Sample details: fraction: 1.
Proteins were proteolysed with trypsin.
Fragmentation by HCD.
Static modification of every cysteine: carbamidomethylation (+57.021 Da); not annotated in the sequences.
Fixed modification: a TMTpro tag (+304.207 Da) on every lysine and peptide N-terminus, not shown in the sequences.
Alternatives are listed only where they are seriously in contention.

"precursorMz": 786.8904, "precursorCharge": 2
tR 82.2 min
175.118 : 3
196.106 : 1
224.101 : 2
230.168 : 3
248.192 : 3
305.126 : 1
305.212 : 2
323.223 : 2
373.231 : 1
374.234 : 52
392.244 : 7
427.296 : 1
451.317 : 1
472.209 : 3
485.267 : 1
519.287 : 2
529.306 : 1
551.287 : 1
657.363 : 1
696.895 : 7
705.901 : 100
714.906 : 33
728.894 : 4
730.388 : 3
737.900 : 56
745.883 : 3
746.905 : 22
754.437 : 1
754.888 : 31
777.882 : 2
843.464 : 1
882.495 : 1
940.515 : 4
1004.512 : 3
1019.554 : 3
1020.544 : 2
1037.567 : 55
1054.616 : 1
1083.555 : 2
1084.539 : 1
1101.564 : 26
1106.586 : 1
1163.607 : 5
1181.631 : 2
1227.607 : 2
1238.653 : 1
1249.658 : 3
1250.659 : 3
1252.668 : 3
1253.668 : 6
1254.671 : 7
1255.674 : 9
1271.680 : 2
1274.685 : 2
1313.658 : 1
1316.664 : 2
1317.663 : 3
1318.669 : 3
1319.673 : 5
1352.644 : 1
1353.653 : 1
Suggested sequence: S[Phospho]PPSVQSLAM[Oxidation]R
Match probability: 0.85
Not ruled out: none of these, 0.15
Modified residues: phosphorylation on S1 and oxidation on M10
Formula: C57[13C]7H111N16[15N]2O23PS
Backbone bonds with an ion: 3 of 10
Neutral mass: 1571.766 Da
Residues whose order the peaks leave open: P3-M10
Peak labels: y1 at 175.118 | y9 at 1004.512 | y10 at 1101.564 | y10^2 at 551.287 | b1 at 472.209 | y2-17 at 305.126 | y5-64 at 529.306 | y6-64 at 657.363 | y8-64 at 843.464 | y9-64 at 940.515 | y10-64 at 1037.567 | y10-18 at 1083.555 | y10-17 at 1084.539 | y10-64^2 at 519.287 | b5-98 at 754.437 | b6-98 at 882.495 | prec-98^2 at 737.900 | prec-64^2 at 754.888 | prec-18^2 at 777.882 | intact tag at 305.212